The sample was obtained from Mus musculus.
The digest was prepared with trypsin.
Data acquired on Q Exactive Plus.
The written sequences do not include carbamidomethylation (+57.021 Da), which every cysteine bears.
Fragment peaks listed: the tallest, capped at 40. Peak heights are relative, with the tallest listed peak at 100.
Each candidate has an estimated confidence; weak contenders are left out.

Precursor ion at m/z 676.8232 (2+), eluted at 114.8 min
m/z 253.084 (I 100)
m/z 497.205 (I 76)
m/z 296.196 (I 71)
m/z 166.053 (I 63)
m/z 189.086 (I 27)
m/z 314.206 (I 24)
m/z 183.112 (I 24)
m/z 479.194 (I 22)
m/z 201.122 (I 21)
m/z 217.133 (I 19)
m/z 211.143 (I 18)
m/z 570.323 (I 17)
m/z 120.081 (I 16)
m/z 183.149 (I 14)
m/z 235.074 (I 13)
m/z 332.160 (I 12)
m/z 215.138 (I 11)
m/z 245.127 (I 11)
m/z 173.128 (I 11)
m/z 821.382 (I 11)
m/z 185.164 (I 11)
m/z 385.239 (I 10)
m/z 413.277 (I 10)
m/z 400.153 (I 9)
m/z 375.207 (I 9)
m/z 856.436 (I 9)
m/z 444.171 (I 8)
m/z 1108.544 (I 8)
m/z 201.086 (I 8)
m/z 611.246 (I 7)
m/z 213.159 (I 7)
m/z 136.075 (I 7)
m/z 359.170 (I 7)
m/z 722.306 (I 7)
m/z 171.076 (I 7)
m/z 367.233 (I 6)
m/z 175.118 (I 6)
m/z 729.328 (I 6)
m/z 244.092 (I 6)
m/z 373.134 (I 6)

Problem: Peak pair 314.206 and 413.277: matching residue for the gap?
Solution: The residue matching the gap of 99.071 is valine (V), residue mass 99.068.

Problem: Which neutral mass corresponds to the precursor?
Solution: In daltons, 1351.632, from (m/z − 1.00728) × 2.

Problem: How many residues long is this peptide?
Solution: Its length is 12 residues.

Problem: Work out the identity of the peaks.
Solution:
| m/z | ion |
|---|---|
| 166.053 | y1 +M[+15.9949] |
| 253.084 | y2 +S |
| 400.153 | y3 +F |
| 497.205 | y4 +P |
| 611.246 | y5 +N |
| 201.122 | b2 +VT |
| 314.206 | b3 +L |
| 413.277 | b4 +V |
| 856.436 | b8 |
| 189.086 | y2-CH4SO |
| 235.074 | y2-H2O |
| 479.194 | y4-H2O |
| 183.112 | b2-H2O |
| 296.196 | b3-H2O |
| 173.128 | a2 |
| 185.164 | int. LV-CO |
| 201.086 | int. AE |
| 213.159 | int. LV |
| 215.138 | int. TL |
| 217.133 | int. PF-CO |
| 244.092 | int. EN |
| 245.127 | int. PF |
| 332.160 | int. PFS |
| 359.170 | int. NPF |
| 373.134 | int. EEN |
| 444.171 | int. AEEN |
| 120.081 | immonium F |

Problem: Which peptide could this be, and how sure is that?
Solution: VTLVAEENPFSM[+15.9949]
Match confidence: 0.99

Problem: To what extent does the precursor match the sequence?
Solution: m/z calculated: 676.8238. Resulting error: -0.8 ppm.